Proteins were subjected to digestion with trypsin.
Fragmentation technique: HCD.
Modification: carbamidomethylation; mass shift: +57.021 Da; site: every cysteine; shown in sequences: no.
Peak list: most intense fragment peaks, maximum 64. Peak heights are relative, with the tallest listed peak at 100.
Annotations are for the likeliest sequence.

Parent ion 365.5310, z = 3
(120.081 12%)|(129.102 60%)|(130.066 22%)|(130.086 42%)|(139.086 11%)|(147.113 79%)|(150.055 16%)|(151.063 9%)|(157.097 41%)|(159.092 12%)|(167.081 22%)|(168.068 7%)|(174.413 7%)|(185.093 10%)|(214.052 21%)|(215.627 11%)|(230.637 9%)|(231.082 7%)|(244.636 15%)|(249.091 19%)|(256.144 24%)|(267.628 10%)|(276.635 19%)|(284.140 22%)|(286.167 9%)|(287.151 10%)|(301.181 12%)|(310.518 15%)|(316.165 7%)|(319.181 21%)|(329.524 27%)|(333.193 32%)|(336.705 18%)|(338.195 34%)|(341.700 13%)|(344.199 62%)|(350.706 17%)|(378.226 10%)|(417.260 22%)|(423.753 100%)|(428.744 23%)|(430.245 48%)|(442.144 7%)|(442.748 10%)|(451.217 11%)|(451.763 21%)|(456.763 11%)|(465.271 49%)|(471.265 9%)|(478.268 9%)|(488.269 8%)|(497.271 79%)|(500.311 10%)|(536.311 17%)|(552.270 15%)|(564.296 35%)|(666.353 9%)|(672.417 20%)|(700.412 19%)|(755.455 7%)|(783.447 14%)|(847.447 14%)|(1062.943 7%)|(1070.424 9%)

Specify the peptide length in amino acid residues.
The peptide has 8 residues.

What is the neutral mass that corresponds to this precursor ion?
1093.571 Da, which is the difference m/z − 1.00728 multiplied by 3.

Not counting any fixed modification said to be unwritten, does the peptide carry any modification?
Yes. Mods: oxidation on M2.

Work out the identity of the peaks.
120.081,immonium F
129.102,y1-H2O
130.086,y1-NH3
147.113,y1
159.092,immonium W
185.093,b2-CH4SO
215.627,y3++
231.082,b2-H2O
249.091,b2
267.628,b4-H2O++
276.635,b4++
316.165,y2-NH3
333.193,y2
341.700,y5-NH3++
344.199,parent-CH4SO+++
417.260,int(FRI)
423.753,y6++
430.245,y3
451.217,int(M(ox)FR)
465.271,y7-CH4SO++
497.271,y7++
552.270,b4
564.296,int(M(ox)FRI)

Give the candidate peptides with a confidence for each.
TM(ox)FRIPWK (confident)

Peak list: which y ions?
y1, y2, y3, y6 and y7.

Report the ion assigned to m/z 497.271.
Ion: y7++. m/z: 497.271. Corresponds to the last 7 residues (MFRIPWK), charge 2+.